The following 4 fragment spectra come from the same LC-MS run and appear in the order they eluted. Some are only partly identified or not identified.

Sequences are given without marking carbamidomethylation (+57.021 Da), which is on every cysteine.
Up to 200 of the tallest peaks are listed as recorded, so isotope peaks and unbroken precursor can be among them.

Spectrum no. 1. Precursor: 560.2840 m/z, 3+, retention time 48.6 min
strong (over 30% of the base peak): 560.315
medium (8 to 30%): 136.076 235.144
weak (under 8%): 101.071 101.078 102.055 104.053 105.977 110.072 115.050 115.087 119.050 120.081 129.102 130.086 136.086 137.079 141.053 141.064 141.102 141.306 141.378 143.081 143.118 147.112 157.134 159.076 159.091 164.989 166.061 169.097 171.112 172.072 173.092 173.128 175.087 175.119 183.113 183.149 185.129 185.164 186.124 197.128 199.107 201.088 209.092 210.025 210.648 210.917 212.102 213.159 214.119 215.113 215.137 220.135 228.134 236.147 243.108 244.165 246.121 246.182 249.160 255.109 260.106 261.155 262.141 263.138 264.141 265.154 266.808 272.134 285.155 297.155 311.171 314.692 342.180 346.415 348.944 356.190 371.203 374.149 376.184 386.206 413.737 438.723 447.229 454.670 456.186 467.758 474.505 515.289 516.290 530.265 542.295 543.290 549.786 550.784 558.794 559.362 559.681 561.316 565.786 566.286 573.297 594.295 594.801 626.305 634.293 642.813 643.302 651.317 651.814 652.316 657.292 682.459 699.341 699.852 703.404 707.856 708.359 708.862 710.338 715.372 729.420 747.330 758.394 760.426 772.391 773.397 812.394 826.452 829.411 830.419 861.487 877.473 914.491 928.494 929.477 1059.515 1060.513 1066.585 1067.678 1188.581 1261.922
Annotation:
| m/z | ion |
|---|---|
| 147.112 | y1 +K |
| 262.141 | y2 +D |
| 376.184 | y3 +N |
| 715.372 | y6 +PNK |
| 772.391 | y7 +G |
| 829.411 | y8 +G |
| 928.494 | y9 +V |
| 1059.515 | y10 +M |
| 530.265 | y10^2 |
| 565.786 | y11^2 +A |
| 594.295 | y12^2 +G |
| 651.814 | y13^2 +N[Deamidated] |
| 708.359 | y14^2 +I |
| 263.138 | b2 +YV |
| 129.102 | y1-18 |
| 130.086 | y1-17 |
| 812.394 | y8-17 |
| 643.302 | y13-17^2 |
| 699.341 | y14-18^2 |
| 642.813 | b13-18^2 |
| 699.852 | b14-18^2 |
| 235.144 | a2 |
| 115.050 | internal-GG |
| 185.164 | internal-VI-28 |
| 212.102 | internal-PN |
| 213.159 | internal-VI |
| 214.119 | internal-VGG |
| 260.106 | internal-GAM |
| 311.171 | internal-VGGP |
| 104.053 | Imm-M |
| 136.076 | Imm-Y |
| 137.079 | Imm-Y iso1 |
| 236.147 | a2 iso1 |
| 264.141 | b2 iso1 |
| 566.286 | y11^2 iso1 |
| 594.801 | y12^2 iso1 |
| 652.316 | y13^2 iso1 |
| 708.862 | y14^2 iso1 |
| 773.397 | y7 iso1 |
| 830.419 | y8 iso1 |
| 1060.513 | y10 iso1 |
Rank 1: YVIN[Deamidated]GAMVGGPNKNDK picked at isotope +1 (prob. 65%); or YVINGAMVGGPNKNDK picked at isotope +2 (prob. 25%)

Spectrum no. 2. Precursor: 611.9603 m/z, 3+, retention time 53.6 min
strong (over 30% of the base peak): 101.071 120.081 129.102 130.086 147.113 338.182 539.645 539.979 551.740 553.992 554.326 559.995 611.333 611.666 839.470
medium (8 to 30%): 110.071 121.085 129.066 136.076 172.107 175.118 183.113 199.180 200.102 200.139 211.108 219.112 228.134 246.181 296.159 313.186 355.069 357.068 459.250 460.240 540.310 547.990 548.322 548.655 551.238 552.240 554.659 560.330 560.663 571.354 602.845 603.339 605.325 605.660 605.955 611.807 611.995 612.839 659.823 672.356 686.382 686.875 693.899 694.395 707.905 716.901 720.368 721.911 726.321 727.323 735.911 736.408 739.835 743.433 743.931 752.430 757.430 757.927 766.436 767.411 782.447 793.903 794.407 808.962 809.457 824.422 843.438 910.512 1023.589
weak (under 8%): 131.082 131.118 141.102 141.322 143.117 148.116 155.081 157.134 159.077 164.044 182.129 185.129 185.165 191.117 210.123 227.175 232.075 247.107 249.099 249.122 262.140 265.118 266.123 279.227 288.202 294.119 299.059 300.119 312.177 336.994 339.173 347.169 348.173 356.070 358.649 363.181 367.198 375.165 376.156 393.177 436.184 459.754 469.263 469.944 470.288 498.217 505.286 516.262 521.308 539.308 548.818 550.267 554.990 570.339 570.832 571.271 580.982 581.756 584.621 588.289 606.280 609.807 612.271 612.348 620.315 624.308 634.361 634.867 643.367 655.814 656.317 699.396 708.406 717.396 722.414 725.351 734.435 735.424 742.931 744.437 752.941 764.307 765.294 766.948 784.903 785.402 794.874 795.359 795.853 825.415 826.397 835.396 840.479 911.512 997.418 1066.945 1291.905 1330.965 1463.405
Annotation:
| m/z | ion |
|---|---|
| 147.113 | y1 +K |
| 262.140 | y2 +D |
| 363.181 | y3 +T |
| 460.240 | y4 +P |
| 588.289 | y5 +Q |
| 725.351 | y6 +H |
| 824.422 | y7 +V |
| 469.263 | y8^2 +I |
| 624.308 | y10^2 +M[Dioxidation]F |
| 659.823 | y11^2 +A |
| 739.835 | y12^2 +C |
| 228.134 | b2 +QV |
| 129.102 | y1-18 |
| 130.086 | y1-17 |
| 571.271 | y5-17 |
| 794.874 | y13-18^2 |
| 795.359 | y13-17^2 |
| 210.123 | b2-18 |
| 211.108 | b2-17 |
| 338.182 | b3-18 |
| 339.173 | b3-17 |
| 498.217 | b4-18 |
| 101.071 | a1 |
| 200.139 | a2 |
| 605.955 | precursor-18^3 |
| 606.280 | precursor-17^3 |
| 110.071 | Imm-H |
| 120.081 | Imm-F |
| 121.085 | Imm-F iso1 |
| 148.116 | y1 iso1 |
Rank 1: QVQCAM[Dioxidation]FIVHQPTDK (prob. 90%)
Share of listed intensity explained: 20%
Bond coverage: 12 of 14

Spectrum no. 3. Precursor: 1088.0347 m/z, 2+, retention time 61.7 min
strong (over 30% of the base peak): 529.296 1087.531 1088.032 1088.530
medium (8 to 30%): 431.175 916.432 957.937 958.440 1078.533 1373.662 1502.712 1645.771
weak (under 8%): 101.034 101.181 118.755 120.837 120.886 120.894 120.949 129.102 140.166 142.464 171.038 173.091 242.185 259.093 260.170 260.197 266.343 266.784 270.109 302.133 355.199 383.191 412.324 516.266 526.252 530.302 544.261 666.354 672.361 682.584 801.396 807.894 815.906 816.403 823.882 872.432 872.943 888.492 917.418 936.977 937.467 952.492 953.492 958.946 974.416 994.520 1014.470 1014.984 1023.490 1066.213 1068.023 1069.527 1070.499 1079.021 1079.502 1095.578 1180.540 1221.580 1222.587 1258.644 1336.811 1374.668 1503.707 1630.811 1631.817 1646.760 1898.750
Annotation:
| m/z | ion |
|---|---|
| 260.197 | y2 +LK |
| 529.296 | y5 +PGD |
| 666.354 | y6 +H |
| 994.520 | y10 |
| 1095.578 | y11 +T |
| 1258.644 | y12 +Y |
| 1373.662 | y13 +D |
| 1502.712 | y14 +E |
| 1630.811 | y15 +K |
| 815.906 | y15^2 |
| 872.432 | y16^2 +L |
| 936.977 | y17^2 +E |
| 173.091 | b2 +TA |
| 302.133 | b3 +E |
| 431.175 | b4 +E |
| 544.261 | b5 +L |
| 672.361 | b6 +K |
| 801.396 | b7 +E |
| 916.432 | b8 +D |
| 1079.502 | b9 +Y |
| 1180.540 | b10 +T |
| 1645.771 | b15 |
| 957.937 | b18^2 +PGD |
| 1014.470 | b19^2 +L |
| 129.102 | y1-18 |
| 242.185 | y2-18 |
| 526.252 | b5-18 |
| 516.266 | a5 |
| 1078.533 | precursor-18^2 |
| 1079.021 | precursor-17^2 |
| 1087.531 | precursor^2 |
| 259.093 | internal-EE |
| 270.109 | internal-PGD |
| 383.191 | internal-PGDL |
| 530.302 | y5 iso1 |
| 816.403 | y15^2 iso1 |
| 958.440 | b18^2 iso1 |
| 958.946 | b18^2 iso2 |
| 1088.032 | precursor^2 iso1 |
| 1088.530 | precursor^2 iso2 |
| 1374.668 | y13 iso1 |
| 1503.707 | y14 iso1 |
| 1631.817 | y15 iso1 |
| 1646.760 | b15 iso1 |
Rank 1: TAEELKEDYTSGALHPGDLK picked at isotope +1 (prob. 99%)
Share of listed intensity explained: 82%
Bond coverage: 13 of 19

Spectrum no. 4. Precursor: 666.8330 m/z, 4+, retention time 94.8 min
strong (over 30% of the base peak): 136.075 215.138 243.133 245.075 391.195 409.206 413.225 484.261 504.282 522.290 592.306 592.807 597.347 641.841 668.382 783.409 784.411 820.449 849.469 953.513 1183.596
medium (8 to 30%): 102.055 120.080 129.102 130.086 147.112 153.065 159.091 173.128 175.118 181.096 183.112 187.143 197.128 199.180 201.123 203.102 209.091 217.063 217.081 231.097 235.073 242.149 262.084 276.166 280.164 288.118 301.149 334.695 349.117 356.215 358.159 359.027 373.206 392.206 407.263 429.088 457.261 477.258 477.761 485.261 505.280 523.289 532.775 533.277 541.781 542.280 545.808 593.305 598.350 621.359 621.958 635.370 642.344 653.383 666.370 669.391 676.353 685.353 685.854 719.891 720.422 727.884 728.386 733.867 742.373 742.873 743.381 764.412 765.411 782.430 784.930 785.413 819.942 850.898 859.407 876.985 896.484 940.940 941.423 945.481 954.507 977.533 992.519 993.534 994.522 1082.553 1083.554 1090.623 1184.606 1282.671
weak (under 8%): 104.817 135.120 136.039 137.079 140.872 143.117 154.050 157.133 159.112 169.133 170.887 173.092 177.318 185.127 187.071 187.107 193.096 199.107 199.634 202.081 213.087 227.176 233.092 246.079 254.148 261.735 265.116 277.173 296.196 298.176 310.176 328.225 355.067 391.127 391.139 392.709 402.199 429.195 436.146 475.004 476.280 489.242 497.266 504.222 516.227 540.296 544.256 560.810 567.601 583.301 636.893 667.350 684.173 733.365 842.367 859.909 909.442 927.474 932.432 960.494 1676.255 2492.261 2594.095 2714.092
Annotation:
| m/z | ion |
|---|---|
| 175.118 | y1 +R |
| 276.166 | y2 +T |
| 413.225 | y3 +H |
| 484.261 | y4 +A |
| 597.347 | y5 +I |
| 334.695 | y6^2 +A |
| 783.409 | y7 +D |
| 392.206 | y7^2 |
| 896.484 | y8 +I |
| 953.513 | y9 +G |
| 477.258 | y9^2 |
| 1082.553 | y10 +E |
| 541.781 | y10^2 |
| 1183.596 | y11 +T |
| 592.306 | y11^2 |
| 1282.671 | y12 +V |
| 641.841 | y12^2 |
| 685.353 | y13^2 +S |
| 742.373 | y14^2 +N |
| 544.256 | y15^3 +M[Oxidation] |
| 859.407 | y16^2 +S |
| 940.940 | y17^2 +Y |
| 540.296 | b5 |
| 653.383 | b6 +L |
| 782.430 | b7 +E |
| 945.481 | b8 +Y |
| 532.775 | y10-18^2 |
| 583.301 | y11-18^2 |
| 676.353 | y13-18^2 |
| 733.365 | y14-18^2 |
| 733.867 | y14-17^2 |
| 850.898 | y16-17^2 |
| 932.432 | y17-17^2 |
| 209.091 | b2-18 |
| 409.206 | b4-18 |
| 522.290 | b5-18 |
| 635.370 | b6-18 |
| 764.412 | b7-18 |
| 927.474 | b8-18 |
| 102.055 | a1 |
| 199.107 | a2 |
| 298.176 | a3 |
| 157.133 | internal-AI-28 |
| 159.112 | internal-SV-28 |
| 169.133 | internal-PV-28 |
| 173.128 | internal-VT-28 |
| 183.112 | internal-VT-18 |
| 185.127 | internal-AI |
| 187.071 | internal-EG |
| 187.107 | internal-SV |
| 187.143 | internal-TL-28 |
| 197.128 | internal-PV |
| 199.180 | internal-LL-28 |
| 201.123 | internal-VT |
| 202.081 | internal-NS |
| 203.102 | internal-TE-28 |
| 213.087 | internal-TE-18 |
| 215.138 | internal-TL |
| 217.063 | internal-SM[Oxidation]-18 |
| 227.176 | internal-LL |
| 231.097 | internal-TE |
| 235.073 | internal-SM[Oxidation] |
| 243.133 | internal-LE |
| 262.084 | internal-M[Oxidation]N |
| 288.118 | internal-TEG |
| 301.149 | internal-NSV |
| 328.225 | internal-TLL |
| 349.117 | internal-SM[Oxidation]N |
| 356.215 | internal-LLE |
| 402.199 | internal-NSVT |
| 436.146 | internal-SM[Oxidation]NS |
| 457.261 | internal-TLLE |
| 136.075 | Imm-Y |
| 137.079 | Imm-Y iso1 |
| 392.709 | y7^2 iso1 |
| 477.761 | y9^2 iso1 |
| 485.261 | y4 iso1 |
| 523.289 | b5-18 iso1 |
| 533.277 | y10-18^2 iso1 |
| 542.280 | y10^2 iso1 |
| 592.807 | y11^2 iso1 |
| 593.305 | y11^2 iso2 |
| 598.350 | y5 iso1 |
| 642.344 | y12^2 iso1 |
| 685.854 | y13^2 iso1 |
| 742.873 | y14^2 iso1 |
| 743.381 | y14^2 iso2 |
| 765.411 | b7-18 iso1 |
| 784.411 | y7 iso1 |
| 785.413 | y7 iso2 |
| 859.909 | y16^2 iso1 |
| 1083.554 | y10 iso1 |
| 1184.606 | y11 iso1 |
Rank 1: EPVTLLEYSM[Oxidation]NSVTEGIDAIAHTR picked at isotope +2 (prob. 99%)
Share of listed intensity explained: 64%
Bond coverage: 19 of 23

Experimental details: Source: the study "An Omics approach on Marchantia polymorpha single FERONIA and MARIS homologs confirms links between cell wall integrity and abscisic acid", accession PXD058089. Taxon: Marchantia polymorpha. Recorded for this sample: run type: fraction series; material: thallus with rhizoids; pooled conditions: Tak-1, Tak-2, Mpfer-1, Mpmri-1; extract: strong cation exchange fractionation; fraction: SCX fraction 8. The proteins underwent trypsin digestion. Data were collected with HCD fragmentation on Q Exactive Plus.